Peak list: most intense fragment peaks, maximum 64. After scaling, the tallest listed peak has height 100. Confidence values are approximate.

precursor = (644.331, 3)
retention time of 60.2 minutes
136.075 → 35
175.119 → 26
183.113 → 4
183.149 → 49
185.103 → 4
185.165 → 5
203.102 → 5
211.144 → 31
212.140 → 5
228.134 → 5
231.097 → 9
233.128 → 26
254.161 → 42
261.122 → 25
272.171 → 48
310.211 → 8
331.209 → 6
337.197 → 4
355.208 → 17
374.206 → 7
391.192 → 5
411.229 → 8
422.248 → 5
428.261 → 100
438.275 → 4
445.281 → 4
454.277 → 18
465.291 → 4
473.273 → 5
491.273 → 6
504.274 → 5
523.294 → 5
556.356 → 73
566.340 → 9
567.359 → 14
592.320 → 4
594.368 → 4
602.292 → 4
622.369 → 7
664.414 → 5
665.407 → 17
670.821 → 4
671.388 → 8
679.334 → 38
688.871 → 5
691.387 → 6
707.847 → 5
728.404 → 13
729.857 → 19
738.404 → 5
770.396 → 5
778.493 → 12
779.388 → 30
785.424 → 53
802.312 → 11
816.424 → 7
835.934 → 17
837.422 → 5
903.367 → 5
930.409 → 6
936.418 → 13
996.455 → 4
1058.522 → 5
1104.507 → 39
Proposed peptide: YPIVTPRPAC(triox)GGDKPGVR 90%
Modified residues: trioxidation on C10 | Explained intensity: 73% | Protein's organism: Homo sapiens | Precursor neutral mass: 1929.971 Da | Order taken from the database: Y1-P2, P6-R7, P8-A9, G12-D13, G16-V17
Ion assignments: {"136.075": "immonium Y", "175.119": "y1", "183.149": "int(PI-CO)", "211.144": "int(PI)", "233.128": "a2", "254.161": "int(PR)", "261.122": "b2", "310.211": "int(PIV)", "331.209": "y3", "337.197": "int(TPR-H2O)", "355.208": "int(TPR)", "374.206": "b3", "422.248": "int(PRPA)", "428.261": "y4", "445.281": "a4", "454.277": "int(VTPR)", "473.273": "b4", "556.356": "y5", "602.292": "b11^2", "664.414": "int(PIVTPR)", "670.821": "y13-NH3^2", "679.334": "y13^2", "728.404": "y7", "729.857": "y14^2", "779.388": "y15^2", "785.424": "y8", "835.934": "y16^2", "936.418": "y9", "1104.507": "y11"}

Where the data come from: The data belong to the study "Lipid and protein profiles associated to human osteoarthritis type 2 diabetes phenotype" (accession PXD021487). The sample was sourced from Homo sapiens. Recorded for this sample: material: cartilage tissue; clinical group: osteoarthritis; extract: tryptic peptide digest. The digesting enzyme was trypsin. Tandem mass spectra were obtained on Q Exactive by means of HCD fragmentation.